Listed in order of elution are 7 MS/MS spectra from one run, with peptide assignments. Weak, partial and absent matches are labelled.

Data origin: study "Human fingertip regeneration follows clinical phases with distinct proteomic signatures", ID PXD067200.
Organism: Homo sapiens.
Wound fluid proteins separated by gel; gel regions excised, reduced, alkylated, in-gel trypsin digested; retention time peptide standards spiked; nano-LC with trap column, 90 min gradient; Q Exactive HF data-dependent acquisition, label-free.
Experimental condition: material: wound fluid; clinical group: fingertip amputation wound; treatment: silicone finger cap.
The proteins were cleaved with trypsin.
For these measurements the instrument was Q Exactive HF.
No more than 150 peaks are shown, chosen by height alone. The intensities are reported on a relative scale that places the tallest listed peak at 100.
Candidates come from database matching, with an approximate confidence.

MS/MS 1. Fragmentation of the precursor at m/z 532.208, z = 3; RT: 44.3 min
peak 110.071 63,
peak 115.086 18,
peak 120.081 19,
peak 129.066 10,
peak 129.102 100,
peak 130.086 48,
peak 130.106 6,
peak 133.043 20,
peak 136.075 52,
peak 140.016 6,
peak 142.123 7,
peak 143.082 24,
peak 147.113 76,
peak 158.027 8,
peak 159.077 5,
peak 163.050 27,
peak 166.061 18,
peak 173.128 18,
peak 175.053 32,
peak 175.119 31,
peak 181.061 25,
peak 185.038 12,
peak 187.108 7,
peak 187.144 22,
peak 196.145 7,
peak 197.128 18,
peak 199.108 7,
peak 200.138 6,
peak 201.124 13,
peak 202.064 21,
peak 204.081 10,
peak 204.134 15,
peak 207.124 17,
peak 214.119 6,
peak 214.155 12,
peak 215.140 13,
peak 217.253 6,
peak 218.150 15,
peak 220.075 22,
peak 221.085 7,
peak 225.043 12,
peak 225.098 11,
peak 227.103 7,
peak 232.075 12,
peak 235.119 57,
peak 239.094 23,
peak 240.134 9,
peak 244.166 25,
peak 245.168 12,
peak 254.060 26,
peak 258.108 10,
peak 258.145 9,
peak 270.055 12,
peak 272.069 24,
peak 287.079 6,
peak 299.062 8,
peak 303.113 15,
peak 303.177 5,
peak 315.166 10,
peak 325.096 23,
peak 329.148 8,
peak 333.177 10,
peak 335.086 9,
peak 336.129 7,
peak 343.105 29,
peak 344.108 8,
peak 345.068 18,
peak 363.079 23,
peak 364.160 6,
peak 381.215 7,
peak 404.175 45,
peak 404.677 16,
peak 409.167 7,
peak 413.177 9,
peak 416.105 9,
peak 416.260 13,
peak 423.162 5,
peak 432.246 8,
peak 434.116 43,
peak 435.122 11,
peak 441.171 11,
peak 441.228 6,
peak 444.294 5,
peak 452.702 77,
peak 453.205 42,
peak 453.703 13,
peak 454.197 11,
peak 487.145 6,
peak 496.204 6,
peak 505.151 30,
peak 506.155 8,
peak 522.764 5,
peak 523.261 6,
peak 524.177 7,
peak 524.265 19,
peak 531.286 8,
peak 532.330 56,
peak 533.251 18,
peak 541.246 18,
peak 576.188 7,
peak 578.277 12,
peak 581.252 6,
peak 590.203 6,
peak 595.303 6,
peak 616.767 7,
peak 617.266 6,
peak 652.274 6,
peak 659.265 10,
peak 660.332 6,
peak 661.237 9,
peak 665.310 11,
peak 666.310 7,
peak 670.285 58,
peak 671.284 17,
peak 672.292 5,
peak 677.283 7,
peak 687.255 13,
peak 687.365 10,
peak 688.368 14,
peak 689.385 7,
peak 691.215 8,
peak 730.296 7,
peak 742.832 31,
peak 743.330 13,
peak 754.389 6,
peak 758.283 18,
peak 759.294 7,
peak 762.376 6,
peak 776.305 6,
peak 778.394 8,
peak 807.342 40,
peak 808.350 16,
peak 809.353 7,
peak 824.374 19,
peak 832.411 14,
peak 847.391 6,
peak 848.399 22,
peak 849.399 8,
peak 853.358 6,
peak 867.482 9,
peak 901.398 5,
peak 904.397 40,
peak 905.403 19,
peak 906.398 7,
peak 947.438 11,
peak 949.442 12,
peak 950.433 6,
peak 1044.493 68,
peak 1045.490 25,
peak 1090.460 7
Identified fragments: y1 +K = 147.113; y2 +A = 218.150; y3 +Y = 381.215; y4 +C(+57.02) = 541.246; y5 +E = 670.285; y6 +H = 807.342; y6++ = 404.175; y7 +P = 904.397; y7++ = 452.702; y9 +AD = 1090.460; y10++ +A = 581.252; y11++ +A = 616.767; b2 +(+42.01)-C(+57.02)C(+57.02) = 363.079; b3 +A = 434.116; b4 +A = 505.151; b5 +A = 576.188; b6 +D = 691.215; y1-H2O = 129.102; y1-NH3 = 130.086; y2-H2O = 200.138; y2-NH3 = 201.124; y5-H2O = 652.274; b2-H2O = 345.068; b3-H2O = 416.105; b4-H2O = 487.145; a1 = 175.053; a2 = 335.086; internal-AAA = 214.119; internal-AAD = 258.108; internal-C(+57.02)AA = 303.113; internal-PHE = 364.160; internal-EC(+57.02)YA = 524.177; internal-HEC(+57.02)Y = 590.203; internal-PHEC(+57.02)Y = 687.255; immonium H = 110.071; immonium C(cam) = 133.043; immonium Y = 136.075; y1-H2O isotope = 130.106; y6++ isotope = 404.677; b3 isotope = 435.122; y7++ isotope = 453.205; y7++ 2nd isotope = 453.703; b4 isotope = 506.155; y11++ isotope = 617.266; y5 isotope = 671.284; y5 2nd isotope = 672.292; y6 isotope = 808.350; y6 2nd isotope = 809.353; y7 isotope = 905.403; y7 2nd isotope = 906.398
Sequences that fit:
* (+42.01)-C(+57.02)C(+57.02)AAADPHEC(+57.02)YAK 0.90
Mods: acetylation on the N-terminus, carbamidomethylation on C1, carbamidomethylation on C2 and carbamidomethylation on C10
Monoisotopic mass: 1593.6010 Da

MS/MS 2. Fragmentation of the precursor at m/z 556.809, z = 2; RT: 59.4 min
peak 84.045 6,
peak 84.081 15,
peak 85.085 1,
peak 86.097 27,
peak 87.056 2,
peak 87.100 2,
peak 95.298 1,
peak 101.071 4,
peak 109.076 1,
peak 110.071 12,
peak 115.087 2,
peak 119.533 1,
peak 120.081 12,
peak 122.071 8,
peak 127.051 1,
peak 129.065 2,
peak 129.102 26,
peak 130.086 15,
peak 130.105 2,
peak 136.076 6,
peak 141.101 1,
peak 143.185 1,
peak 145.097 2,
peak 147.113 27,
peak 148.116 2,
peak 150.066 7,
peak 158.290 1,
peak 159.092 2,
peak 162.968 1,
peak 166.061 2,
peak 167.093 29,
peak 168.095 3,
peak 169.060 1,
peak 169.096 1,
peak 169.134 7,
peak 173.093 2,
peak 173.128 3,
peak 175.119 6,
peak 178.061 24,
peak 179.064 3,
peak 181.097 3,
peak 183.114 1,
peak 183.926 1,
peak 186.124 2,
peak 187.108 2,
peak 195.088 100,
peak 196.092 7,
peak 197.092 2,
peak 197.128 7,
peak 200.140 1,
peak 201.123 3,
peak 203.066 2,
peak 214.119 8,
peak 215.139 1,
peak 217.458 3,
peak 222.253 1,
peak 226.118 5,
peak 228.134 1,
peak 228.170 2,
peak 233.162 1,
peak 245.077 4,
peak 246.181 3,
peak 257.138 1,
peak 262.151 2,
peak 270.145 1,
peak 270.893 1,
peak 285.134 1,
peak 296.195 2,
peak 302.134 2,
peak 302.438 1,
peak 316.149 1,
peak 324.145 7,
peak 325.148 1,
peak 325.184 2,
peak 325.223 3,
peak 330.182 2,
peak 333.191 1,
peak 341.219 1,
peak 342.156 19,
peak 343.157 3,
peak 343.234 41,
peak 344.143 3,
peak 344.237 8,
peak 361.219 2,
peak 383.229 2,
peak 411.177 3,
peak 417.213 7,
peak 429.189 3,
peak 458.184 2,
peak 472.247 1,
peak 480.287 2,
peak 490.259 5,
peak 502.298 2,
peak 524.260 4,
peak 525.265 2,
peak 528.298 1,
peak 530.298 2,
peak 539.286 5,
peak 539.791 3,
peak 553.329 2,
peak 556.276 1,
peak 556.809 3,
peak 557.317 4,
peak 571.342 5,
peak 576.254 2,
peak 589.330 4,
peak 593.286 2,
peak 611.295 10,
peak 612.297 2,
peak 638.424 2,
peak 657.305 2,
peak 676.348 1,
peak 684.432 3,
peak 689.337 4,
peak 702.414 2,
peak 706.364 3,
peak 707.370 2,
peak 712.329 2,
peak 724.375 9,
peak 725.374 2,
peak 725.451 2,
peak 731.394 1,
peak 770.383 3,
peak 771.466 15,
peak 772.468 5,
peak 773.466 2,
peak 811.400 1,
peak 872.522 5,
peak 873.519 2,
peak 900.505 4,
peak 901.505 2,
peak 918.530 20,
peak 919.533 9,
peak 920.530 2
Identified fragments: y1 +K = 147.113; y2 +V = 246.181; y3 +P = 343.234; y5 +S(+27.99)I = 571.342; y6 +I = 684.432; y7 +S = 771.466; y8 +F = 918.530; y9++ +H = 528.298; b2 +GH = 195.088; b3 +F = 342.156; b4 +S = 429.189; b6 +IS(+27.99) = 657.305; b7 +I = 770.383; y1-H2O = 129.102; y1-NH3 = 130.086; y2-H2O = 228.170; y3-H2O = 325.223; y5-H2O = 553.329; b3-H2O = 324.145; b4-H2O = 411.177; b5-H2O = 524.260; a2 = 167.093; prec++ = 556.809; internal-PV-CO = 169.134; internal-SI-CO = 173.128; internal-SI-H2O = 183.114; internal-PV = 197.128; internal-SI = 201.123; internal-HF-CO = 257.138; internal-HF = 285.134; internal-SIS(+27.99) = 316.149; immonium K-NH3 = 84.081; immonium L/I = 86.097; immonium H = 110.071; immonium F = 120.081; immonium K-NH3 isotope = 85.085; immonium L/I isotope = 87.100; y1-H2O isotope = 130.105; y1 isotope = 148.116; a2 isotope = 168.095; b2 isotope = 196.092; b2 2nd isotope = 197.092; b3-H2O isotope = 325.148; b3 isotope = 343.157; y3 isotope = 344.237; b5-H2O isotope = 525.265; y7 isotope = 772.468; y7 2nd isotope = 773.466; y8 isotope = 919.533; y8 2nd isotope = 920.530
Sequences that fit:
* GHFSIS(+27.99)IPVK 0.85
Mods: formylation on S6
Monoisotopic mass: 1111.6026 Da

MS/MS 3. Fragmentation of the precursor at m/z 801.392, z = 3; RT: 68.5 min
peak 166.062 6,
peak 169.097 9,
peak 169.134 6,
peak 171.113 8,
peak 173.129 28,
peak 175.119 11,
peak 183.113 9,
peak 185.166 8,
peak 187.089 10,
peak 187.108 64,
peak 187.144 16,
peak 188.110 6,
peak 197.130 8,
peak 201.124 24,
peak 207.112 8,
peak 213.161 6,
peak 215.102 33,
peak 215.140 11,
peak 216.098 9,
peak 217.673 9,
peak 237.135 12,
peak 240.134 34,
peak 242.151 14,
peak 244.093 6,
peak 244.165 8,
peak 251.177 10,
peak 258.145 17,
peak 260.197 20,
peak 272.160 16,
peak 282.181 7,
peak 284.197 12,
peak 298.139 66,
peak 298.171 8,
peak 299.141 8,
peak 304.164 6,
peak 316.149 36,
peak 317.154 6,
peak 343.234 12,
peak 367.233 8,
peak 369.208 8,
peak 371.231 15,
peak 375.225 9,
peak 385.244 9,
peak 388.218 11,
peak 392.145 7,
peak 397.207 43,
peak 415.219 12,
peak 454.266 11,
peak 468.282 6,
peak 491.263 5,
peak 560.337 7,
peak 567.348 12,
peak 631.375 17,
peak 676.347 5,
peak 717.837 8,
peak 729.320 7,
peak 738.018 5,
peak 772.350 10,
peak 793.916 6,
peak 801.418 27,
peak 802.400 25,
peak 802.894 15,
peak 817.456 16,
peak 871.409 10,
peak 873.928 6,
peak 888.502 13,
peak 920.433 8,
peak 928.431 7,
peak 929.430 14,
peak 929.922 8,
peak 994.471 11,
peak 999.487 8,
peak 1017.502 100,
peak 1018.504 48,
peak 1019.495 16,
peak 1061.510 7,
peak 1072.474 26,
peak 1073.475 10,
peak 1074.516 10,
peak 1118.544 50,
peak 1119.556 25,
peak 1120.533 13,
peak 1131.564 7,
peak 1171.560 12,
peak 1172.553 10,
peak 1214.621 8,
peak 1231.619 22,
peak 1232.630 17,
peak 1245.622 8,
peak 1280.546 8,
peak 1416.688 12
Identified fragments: y2 +LK = 260.197; y3 +D = 375.225; y4 +K(+57.02) = 560.337; y5 +A = 631.375; y6 +W = 817.456; y7 +A = 888.502; y9 +NE = 1131.564; y10 +N = 1245.622; y12 +GN = 1416.688; y17++ = 994.471; b2 +DV = 215.102; b3 +T = 316.149; b4 +V = 415.219; y4-NH3++ = 272.160; y16-NH3++ = 929.430; b3-H2O = 298.139; b4-H2O = 397.207; a2 = 187.108; a2 isotope = 188.110; b3-H2O isotope = 299.141; b3 isotope = 317.154
Sequences that fit:
* DVTVLQNTDGNNNEAWAK(+57.02)DLK 0.70

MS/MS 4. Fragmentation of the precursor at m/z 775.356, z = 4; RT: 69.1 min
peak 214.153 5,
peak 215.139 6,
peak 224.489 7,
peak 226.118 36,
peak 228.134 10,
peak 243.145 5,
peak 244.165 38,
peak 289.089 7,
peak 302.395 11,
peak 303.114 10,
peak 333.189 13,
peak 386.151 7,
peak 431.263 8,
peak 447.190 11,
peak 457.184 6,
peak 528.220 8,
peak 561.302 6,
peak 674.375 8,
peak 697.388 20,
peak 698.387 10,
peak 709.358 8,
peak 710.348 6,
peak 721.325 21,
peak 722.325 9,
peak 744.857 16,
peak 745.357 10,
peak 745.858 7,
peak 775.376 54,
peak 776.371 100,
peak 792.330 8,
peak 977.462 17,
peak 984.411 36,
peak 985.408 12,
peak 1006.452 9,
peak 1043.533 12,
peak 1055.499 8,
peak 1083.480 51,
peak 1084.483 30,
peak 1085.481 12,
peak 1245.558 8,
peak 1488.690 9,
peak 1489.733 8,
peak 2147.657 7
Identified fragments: y2 +PK = 244.165; y6 = 697.388; y13 = 1488.690; y13++ = 744.857; b3 +(+26.02)-KLY = 431.263; b5 +DY = 709.358; b7 +C(+57.02)D = 984.411; b8 +V = 1083.480; internal-PQ = 226.118; internal-QV = 228.134; internal-C(+57.02)AA = 303.114; internal-PQC(+57.02) = 386.151; internal-PSFD = 447.190; internal-PQC(+57.02)A = 457.184; internal-PQC(+57.02)AA = 528.220; y6 isotope = 698.387; y13++ isotope = 745.357; y13++ 2nd isotope = 745.858; b7 isotope = 985.408; b8 isotope = 1084.483; b8 2nd isotope = 1085.481
Sequences that fit:
* (+26.02)-KLYDYC(+57.02)DVPQC(+57.02)AAPSFDC(+57.02)GKPQVEPK 0.35

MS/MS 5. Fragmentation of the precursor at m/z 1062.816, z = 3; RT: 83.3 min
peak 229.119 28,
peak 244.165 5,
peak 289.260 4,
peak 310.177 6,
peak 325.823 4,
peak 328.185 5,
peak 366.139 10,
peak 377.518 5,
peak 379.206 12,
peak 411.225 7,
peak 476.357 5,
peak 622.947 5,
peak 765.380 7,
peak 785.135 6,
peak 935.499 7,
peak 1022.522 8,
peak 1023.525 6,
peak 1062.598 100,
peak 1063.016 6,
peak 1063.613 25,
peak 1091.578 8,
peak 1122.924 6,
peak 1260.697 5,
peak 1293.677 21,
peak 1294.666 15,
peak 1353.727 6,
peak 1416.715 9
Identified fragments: b2 +DI = 229.119; b3 +V = 328.185; b3-H2O = 310.177
Sequences that fit:
* DIVEYYNDSNGSHVLQGRFGC(+57.02)EIENNR selected as M+1 0.45
* DIVEYYNDSN(+0.98)GSHVLQGRFGC(+57.02)EIENNR 0.10
The 1 Da shift has two readings: isotope or deamidation.

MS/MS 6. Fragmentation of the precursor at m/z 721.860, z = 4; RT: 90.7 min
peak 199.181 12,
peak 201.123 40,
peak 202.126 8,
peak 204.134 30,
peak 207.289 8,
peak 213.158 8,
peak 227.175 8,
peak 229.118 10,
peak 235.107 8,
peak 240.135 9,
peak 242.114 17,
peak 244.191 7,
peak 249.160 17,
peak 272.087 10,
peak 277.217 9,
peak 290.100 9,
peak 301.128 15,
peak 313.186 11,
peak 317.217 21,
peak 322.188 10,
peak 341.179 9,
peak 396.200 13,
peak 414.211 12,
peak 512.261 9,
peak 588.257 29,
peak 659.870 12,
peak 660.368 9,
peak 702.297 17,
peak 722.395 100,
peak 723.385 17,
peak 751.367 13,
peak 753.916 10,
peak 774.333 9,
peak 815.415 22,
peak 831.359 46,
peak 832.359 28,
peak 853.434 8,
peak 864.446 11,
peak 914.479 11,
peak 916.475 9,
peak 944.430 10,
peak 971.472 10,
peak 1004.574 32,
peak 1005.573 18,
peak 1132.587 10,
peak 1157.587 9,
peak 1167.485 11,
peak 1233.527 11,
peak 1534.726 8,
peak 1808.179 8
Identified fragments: none made
Sequences that fit: unidentified

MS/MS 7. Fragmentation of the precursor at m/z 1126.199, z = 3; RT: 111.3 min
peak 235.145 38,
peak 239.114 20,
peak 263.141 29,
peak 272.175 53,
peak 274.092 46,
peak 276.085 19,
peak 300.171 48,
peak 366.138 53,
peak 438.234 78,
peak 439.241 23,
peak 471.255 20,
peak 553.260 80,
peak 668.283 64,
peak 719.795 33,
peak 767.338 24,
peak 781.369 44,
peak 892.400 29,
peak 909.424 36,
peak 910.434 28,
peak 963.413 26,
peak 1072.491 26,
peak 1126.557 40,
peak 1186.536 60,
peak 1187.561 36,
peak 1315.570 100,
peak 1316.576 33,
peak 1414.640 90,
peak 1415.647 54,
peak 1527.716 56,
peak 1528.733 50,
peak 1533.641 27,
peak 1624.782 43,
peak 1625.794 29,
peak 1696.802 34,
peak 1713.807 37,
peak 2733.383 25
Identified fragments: y4 = 438.234; y5 +N(+0.98) = 553.260; y6 +D = 668.283; y7 +L = 781.369; y8 +Q = 909.424; y9 +Y = 1072.491; y10 +N = 1186.536; y11 +E = 1315.570; y12 +V = 1414.640; y13 +L = 1527.716; y14 +W = 1713.807; b2 +YV = 263.141; b8 = 963.413; y8-NH3 = 892.400; y14-NH3 = 1696.802; b13-NH3 = 1533.641; a2 = 235.145; internal-LW-CO = 272.175; internal-LW = 300.171; y4 isotope = 439.241; y8 isotope = 910.434; y11 isotope = 1316.576; y12 isotope = 1415.647; y13 isotope = 1528.733
Sequences that fit:
* YVEQNQNSIC(+57.02)NSLLWLVENYQLDN(+0.98)GSFK 0.90
Mods: carbamidomethylation on C10 and deamidation on N24
Monoisotopic mass: 3375.5718 Da